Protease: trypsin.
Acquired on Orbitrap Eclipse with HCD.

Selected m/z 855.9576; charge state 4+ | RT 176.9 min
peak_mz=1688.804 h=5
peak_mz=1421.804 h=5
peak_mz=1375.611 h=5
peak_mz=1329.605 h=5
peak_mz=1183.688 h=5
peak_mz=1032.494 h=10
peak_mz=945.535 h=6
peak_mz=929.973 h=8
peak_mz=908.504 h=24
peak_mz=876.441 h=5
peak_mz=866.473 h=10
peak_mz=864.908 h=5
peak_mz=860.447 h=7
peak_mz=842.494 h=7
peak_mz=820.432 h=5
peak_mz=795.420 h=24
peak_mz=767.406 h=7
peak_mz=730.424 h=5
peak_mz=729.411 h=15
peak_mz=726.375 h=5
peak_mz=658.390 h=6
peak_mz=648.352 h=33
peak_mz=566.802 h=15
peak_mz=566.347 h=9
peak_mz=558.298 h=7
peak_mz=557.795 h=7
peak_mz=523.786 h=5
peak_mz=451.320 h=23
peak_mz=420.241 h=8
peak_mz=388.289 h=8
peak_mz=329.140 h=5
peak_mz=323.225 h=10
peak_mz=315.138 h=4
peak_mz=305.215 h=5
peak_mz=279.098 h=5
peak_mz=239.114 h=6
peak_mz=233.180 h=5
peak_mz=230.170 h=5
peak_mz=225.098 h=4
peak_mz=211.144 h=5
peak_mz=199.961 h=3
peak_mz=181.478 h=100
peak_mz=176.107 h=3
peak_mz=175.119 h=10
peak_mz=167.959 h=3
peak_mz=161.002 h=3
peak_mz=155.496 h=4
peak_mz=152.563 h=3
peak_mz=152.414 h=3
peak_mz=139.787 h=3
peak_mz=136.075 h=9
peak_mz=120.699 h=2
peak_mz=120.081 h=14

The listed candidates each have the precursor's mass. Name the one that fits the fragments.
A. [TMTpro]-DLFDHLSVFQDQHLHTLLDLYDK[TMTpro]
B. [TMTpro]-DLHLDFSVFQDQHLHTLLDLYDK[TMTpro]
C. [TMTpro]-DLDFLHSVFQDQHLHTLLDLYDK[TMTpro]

C fits best. Compare the matched b and y ions: 10 for A, 9 for B and 12 for C.

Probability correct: 0.99
Peaks accounted for:
648.352	b3
795.420	b4
908.504	b5
451.320	y1
566.802	b7++
729.411	y3
120.081	F immonium
136.075	Y immonium
566.347	y2
420.241	b1
842.494	y4
558.298	b7-H2O++ M+1
860.447	b19+++
557.795	b7-H2O++
239.114	internal-HT
305.215	tag ion
1183.688	y7
1421.804	y9
279.098	internal-YD
225.098	internal-HS